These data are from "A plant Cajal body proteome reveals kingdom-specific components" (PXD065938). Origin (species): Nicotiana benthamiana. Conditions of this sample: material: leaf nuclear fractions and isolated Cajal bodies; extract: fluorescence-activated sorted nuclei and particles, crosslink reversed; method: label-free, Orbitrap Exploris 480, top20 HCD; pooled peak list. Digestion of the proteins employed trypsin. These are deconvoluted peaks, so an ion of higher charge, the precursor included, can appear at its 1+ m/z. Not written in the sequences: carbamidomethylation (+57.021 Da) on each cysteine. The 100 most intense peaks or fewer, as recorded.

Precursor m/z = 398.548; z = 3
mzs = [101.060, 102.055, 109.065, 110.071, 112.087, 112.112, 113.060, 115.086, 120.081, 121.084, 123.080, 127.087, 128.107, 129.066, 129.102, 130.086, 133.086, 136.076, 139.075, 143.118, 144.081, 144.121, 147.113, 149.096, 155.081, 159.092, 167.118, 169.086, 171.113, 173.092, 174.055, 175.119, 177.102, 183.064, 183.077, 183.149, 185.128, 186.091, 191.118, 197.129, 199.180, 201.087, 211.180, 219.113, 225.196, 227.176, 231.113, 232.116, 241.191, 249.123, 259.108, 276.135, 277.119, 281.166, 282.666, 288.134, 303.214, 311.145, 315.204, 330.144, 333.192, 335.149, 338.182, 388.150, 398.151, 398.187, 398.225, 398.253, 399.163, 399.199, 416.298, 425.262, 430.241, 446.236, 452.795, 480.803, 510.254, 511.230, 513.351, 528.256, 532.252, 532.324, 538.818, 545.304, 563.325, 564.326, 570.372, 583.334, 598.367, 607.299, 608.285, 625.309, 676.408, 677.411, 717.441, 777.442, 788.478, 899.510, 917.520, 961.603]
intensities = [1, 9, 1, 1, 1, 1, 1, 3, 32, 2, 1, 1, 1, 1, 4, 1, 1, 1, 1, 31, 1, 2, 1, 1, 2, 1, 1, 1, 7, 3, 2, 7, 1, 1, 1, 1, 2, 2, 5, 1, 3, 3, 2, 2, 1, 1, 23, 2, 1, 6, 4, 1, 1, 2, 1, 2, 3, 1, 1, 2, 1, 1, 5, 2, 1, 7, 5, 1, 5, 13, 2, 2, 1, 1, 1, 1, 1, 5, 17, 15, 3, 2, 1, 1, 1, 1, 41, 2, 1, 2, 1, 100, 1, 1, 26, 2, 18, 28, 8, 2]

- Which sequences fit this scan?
  EFEAFGPIKR, 99%

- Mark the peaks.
  a1 102.06
imm. R-NH3 112.09
imm. F 120.08
imm. F+i 121.08
int. GP-CO 127.09
int. GP 155.08
int. EA-CO 173.09
y1 175.12
int. EA-H2O 183.08
int. AF-CO 191.12
int. EA 201.09
int. AF 219.11
a2 249.12
b2-H2O 259.11
int. AFG 276.14
b2 277.12
y2 303.21
b3-H2O 388.15
y3 416.30
y4 513.35
y5 570.37
y6 717.44
y7 788.48
y8-H2O 899.51
y8 917.52

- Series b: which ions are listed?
  b2.

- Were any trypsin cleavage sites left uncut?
  The sequence shows 1: after K9.

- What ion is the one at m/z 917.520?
  The peak at m/z 917.520 comes from y8, that is, the last 8 residues (EAFGPIKR), charge 1+.

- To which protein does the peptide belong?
  U1 small nuclear ribonucleoprotein 70 kDa (LOC104228336, A0A1U7WWM7, Nicotiana sylvestris), residues 156 to 165; it is shared, with other genes numbering 1.